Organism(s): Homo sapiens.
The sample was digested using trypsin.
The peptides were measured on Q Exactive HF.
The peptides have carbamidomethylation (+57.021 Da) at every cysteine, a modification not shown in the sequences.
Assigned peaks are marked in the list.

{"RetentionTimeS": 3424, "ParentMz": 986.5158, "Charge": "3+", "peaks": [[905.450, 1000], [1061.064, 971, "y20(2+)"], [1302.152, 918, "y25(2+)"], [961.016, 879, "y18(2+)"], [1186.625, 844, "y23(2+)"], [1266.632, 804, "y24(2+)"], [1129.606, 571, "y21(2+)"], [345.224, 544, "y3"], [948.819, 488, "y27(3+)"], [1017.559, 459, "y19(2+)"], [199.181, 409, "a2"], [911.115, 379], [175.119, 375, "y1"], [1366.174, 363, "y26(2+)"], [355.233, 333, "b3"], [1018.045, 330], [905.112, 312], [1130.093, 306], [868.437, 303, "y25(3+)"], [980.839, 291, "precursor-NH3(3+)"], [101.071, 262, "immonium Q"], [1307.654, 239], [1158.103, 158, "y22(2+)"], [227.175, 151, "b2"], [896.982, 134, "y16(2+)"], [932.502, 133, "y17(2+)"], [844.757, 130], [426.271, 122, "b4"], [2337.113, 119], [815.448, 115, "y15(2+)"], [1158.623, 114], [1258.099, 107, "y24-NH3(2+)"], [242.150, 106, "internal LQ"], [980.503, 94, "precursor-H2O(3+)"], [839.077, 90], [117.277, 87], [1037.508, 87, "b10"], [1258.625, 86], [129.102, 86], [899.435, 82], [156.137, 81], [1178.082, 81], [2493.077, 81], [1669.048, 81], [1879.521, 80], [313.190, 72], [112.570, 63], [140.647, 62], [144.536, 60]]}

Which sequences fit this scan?
ILQACGGHSLGAYSVSSGIQLIREDVAR
P(correct): 99%